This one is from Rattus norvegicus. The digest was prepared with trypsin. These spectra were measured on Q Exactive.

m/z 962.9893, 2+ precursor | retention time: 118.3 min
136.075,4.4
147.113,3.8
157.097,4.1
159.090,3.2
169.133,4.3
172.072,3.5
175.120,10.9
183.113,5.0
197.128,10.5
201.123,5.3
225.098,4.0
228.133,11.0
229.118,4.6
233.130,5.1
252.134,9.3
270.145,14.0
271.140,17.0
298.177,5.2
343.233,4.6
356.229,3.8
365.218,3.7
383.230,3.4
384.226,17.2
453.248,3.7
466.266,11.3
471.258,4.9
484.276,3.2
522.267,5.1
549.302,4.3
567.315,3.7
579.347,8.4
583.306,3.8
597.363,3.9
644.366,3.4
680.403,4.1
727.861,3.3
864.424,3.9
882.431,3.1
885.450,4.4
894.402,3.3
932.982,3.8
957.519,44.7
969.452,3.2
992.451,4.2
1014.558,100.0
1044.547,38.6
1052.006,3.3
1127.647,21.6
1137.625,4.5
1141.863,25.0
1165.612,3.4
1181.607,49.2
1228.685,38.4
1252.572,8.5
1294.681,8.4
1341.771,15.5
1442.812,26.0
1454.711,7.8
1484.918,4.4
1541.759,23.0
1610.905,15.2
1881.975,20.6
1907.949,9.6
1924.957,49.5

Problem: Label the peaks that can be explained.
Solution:
* 175.120 = y1
* 957.519 = y8
* 1044.547 = y9
* 1181.607 = y10
* 1294.681 = y11
* 1454.711 = y12
* 727.861 = y12++
* 1541.759 = y13
* 157.097 = b1
* 271.140 = b2
* 384.226 = b3
* 471.258 = b4
* 453.248 = b4-H2O
* 356.229 = a3
* 383.230 = int SPVV

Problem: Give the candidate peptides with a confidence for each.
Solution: [Carbamyl]-LNLSC[Carbamidomethyl]IHSPVVNELMR (0.90)